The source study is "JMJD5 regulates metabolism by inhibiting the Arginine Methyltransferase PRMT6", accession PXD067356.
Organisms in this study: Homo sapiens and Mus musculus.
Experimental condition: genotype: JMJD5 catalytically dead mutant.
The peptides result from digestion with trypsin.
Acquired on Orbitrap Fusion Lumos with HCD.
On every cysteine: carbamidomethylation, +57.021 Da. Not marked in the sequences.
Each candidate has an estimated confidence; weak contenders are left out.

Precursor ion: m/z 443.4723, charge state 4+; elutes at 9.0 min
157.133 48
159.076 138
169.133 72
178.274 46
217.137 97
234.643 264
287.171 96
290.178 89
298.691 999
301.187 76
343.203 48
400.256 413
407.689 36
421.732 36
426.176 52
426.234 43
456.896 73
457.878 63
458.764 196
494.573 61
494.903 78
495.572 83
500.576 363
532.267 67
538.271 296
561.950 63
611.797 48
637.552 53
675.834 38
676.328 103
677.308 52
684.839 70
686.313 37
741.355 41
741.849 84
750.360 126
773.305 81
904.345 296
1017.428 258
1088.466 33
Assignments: 298.691: y4(2+), 684.839: y10(2+), 456.896: y10(3+), 750.360: y11(2+) +M, 500.576: y11(3+), 538.271: y12(3+) +I, 561.950: y13(3+) +A, 159.076: b2 +SA, 290.178: y4-17(2+), 675.834: y10-18(2+), 676.328: y10-17(2+), 741.355: y11-18(2+), 741.849: y11-17(2+)
Best hit: SAIMEENERDHRRK - 0.90
Chemical formula: C70H119N27O25S; Share of listed intensity explained: 48%; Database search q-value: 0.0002; Protein's organism: Homo sapiens; Neutral mass: 1769.860 Da; Order not fixed by the main ion series: E5-D10, H11-K14